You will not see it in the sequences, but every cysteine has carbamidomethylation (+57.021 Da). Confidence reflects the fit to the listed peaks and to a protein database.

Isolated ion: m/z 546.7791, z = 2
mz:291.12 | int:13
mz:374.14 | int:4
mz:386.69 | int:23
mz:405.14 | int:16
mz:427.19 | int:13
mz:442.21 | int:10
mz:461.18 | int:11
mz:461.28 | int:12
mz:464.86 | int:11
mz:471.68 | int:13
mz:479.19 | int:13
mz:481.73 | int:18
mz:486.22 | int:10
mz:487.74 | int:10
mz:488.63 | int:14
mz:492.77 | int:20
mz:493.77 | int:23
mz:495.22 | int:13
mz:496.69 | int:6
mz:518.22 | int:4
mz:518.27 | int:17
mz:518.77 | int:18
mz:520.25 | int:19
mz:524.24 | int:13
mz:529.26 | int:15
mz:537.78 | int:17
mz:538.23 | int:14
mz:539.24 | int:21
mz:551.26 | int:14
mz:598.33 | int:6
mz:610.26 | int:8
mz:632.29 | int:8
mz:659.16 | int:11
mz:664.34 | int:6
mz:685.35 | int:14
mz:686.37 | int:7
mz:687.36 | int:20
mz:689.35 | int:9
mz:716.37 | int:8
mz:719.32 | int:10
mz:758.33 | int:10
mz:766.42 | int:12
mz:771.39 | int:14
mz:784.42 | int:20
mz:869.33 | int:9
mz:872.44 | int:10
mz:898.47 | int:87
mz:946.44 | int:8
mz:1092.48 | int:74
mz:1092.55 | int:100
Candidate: GHNVSHSNIK (almost certain, 99%)
Precursor error: -3.3 ppm | Intensity explained: 39% | Cleavages seen: 8 of 9 | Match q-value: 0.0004 | Organism: Caulobacter vibrioides | Observed mass: 1091.544 Da | Specificity: one end was not made by the enzyme | Residues whose order the peaks leave open: N8-I9
Peak assignments: 291.12 b3-H2O; 461.28 y4; 495.22 b5; 518.27 y9 2+; 537.78 p-H2O 2+; 598.33 y5; 632.29 b6; 685.35 y6; 719.32 b7; 766.42 y7-H2O; 784.42 y7; 898.47 y8; 946.44 b9; 1092.55 p

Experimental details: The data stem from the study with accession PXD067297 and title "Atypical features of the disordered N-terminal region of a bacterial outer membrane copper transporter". The origin of the sample is Caulobacter vibrioides NA1000. Recorded for this sample: strain: NA1000; medium: PYE. Proteins were subjected to digestion with trypsin. Data acquired on timsTOF Pro.